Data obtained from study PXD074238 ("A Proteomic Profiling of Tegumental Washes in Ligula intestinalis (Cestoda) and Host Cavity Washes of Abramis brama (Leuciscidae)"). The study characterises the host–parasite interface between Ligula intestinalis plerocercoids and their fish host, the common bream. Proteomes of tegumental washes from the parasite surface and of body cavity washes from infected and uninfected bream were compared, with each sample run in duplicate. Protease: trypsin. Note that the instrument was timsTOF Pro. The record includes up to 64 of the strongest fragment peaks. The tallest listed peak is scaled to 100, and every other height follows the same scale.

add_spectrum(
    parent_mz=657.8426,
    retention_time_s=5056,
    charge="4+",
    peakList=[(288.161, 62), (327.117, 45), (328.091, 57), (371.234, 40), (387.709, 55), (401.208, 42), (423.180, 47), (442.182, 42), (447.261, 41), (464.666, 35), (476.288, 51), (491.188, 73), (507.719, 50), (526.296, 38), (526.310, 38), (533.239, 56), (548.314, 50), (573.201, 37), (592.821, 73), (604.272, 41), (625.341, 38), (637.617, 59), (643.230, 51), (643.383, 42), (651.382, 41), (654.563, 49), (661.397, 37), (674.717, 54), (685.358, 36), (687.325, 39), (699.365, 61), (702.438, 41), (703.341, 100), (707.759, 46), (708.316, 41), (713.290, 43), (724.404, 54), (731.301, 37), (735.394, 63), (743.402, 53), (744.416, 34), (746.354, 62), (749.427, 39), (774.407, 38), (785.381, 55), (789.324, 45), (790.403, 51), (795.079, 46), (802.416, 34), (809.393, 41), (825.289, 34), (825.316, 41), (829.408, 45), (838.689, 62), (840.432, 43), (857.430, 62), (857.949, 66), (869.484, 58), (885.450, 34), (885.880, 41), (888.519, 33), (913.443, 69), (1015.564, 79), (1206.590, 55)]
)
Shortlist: {"VINDNFVIVEGLMS[+27.9949]TVHAITATQK": "25%", "VINDNFVIVEGLMST[+27.9949]VHAITATQK": "10%"}
Too few site-determining ions to place the modification firmly.
Ion assignments (first sequence):
447.261 → y4
526.296 → y10-H2O²⁺
548.314 → y5
592.821 → y11²⁺
643.383 → y6-H2O
661.397 → y6
703.341 → b6
743.402 → y14²⁺
785.381 → b7-NH3
802.416 → b7
857.430 → y16²⁺
869.484 → y8